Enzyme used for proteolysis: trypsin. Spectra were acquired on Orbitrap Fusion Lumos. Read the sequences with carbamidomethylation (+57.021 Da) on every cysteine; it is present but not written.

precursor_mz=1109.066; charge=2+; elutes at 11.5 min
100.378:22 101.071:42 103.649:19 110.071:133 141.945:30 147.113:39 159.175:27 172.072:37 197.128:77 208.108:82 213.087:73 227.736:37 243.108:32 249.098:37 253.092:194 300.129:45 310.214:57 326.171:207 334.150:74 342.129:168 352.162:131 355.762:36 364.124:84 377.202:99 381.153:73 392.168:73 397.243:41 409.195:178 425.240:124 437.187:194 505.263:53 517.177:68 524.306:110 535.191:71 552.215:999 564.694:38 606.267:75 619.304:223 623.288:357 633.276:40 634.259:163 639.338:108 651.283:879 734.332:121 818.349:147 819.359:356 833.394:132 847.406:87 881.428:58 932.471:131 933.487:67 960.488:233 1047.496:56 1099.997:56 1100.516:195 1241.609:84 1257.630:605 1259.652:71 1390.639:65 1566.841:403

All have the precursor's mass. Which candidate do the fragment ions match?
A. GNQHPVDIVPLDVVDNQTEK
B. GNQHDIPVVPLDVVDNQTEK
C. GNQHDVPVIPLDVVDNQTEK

GNQHDVPVIPLDVVDNQTEK, option C. Ion matches (b and y): 13 for A, 14 for B and 17 for C.

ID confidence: 0.99
Annotated peaks: 147.113 y1+ | 377.202 y3+ | 505.263 y4+ | 619.304 y5+ | 734.332 y6+ | 833.394 y7+ | 932.471 y8+ | 1047.496 y9+ | 1257.630 y11+ | 1566.841 y14+ | 172.072 b2+ | 300.129 b3+ | 437.187 b4+ | 552.215 b5+ | 651.283 b6+ | 847.406 b8+ | 960.488 b9+ | 535.191 b5-NH3+ | 633.276 b6-H2O+ | 634.259 b6-NH3+ | 409.195 a4+ | 623.288 a6+ | 197.128 internal VP | 243.108 internal NQ | 253.092 internal HD | 310.214 internal PVI | 326.171 internal PLD | 352.162 internal HDV | 381.153 internal QHD | 425.240 internal PLDV | 524.306 internal PLDVV | 639.338 internal PLDVVD | 101.071 immonium Q | 110.071 immonium H